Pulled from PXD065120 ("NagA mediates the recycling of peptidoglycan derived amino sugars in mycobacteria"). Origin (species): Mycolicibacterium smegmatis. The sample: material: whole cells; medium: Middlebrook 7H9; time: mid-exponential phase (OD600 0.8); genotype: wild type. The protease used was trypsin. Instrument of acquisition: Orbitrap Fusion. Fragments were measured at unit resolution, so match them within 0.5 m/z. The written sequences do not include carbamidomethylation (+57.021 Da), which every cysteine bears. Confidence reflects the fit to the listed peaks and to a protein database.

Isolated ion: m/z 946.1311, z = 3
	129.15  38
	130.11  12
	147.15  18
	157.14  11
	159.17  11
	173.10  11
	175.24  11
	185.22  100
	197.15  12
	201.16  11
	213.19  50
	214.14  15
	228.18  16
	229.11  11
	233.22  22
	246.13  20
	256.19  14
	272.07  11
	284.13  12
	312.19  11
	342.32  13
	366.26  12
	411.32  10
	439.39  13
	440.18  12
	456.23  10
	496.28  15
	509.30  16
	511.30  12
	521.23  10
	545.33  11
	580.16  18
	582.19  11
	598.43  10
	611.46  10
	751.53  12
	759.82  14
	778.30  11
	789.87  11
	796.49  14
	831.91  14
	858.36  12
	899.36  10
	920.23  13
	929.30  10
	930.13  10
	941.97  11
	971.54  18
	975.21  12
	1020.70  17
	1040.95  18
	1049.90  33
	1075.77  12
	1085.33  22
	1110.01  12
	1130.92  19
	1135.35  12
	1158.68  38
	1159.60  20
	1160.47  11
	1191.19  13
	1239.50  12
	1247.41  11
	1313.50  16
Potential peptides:
1. LVLGGNNAGSGTGFGTFKPSEFSDSYVK [probable, 90%]
Modifications: none | Chemical formula: C127H190N32O42 | Mass error: -0.0 ppm | Share of listed intensity explained: 38% | Bonds covered: 8 of 27 | Protein: Siderophore-interacting protein (MSMEI_2452, I7FBN4) | Residues the ladder does not order: L1-V2, L3-N7, G9-K18, P19-S23, S25-Y26
Peak annotations:
a2: 185.22
b2: 213.19
y1-H2O: 129.15
y10: 1158.68
y20^2: 1049.90
y21^2: 1085.33
y2: 246.13
y10+i: 1159.60
y1: 147.15
y2-H2O: 228.18
y4: 496.28
b9 or y14^2: 796.49
y5: 611.46